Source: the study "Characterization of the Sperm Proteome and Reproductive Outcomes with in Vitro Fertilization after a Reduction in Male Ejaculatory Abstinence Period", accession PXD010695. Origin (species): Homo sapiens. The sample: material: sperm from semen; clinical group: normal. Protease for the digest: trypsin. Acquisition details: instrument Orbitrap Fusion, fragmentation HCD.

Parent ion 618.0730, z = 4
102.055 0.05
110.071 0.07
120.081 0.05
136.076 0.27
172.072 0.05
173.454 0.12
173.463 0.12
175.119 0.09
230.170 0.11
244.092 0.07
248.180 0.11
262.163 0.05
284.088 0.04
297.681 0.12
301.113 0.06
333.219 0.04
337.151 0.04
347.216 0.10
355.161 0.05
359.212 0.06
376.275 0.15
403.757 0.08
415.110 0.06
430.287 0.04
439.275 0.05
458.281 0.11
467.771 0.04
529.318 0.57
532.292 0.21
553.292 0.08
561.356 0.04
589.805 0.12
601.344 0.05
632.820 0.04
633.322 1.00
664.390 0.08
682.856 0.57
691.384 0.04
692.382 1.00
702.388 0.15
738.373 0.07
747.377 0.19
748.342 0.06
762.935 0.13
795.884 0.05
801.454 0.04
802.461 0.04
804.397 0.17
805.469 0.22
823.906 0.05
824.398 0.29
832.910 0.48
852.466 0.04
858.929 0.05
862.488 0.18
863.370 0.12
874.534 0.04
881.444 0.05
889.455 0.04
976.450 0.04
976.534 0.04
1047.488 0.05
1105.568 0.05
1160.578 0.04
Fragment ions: 175.119 y1, 467.771 y5^2, 532.292 y6^2, 589.805 y7^2, 633.322 y8^2, 682.856 y9^2, 747.377 y10^2, 804.397 y11^2, 832.910 y12^2, 889.455 y13^2, 359.212 b1, 458.281 b2, 529.318 b3, 692.382 b4, 805.469 b5, 862.488 b6, 976.534 b7, 1105.568 b8, 738.373 y10-H2O^2, 795.884 y11-NH3^2, 823.906 y12-H2O^2, 824.398 y12-NH3^2, 430.287 a2, 664.390 a4, 172.072 internal GN, 244.092 internal NE, 301.113 internal GNE, 102.055 E immonium, 136.076 Y immonium, 230.170 cleaved tag
Best match: [+229.1629]-EVAYLGNEVSDEEC[+57.0215]LK[+229.1629]R
Est. probability: 0.99
Close rivals: nothing close
Formula: C100[13C]8H175N25[15N]2O36S
Theoretical neutral mass: 2468.2623 Da
Cleavages seen: 13 of 16
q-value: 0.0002
Residues the ladder does not order: E13-K16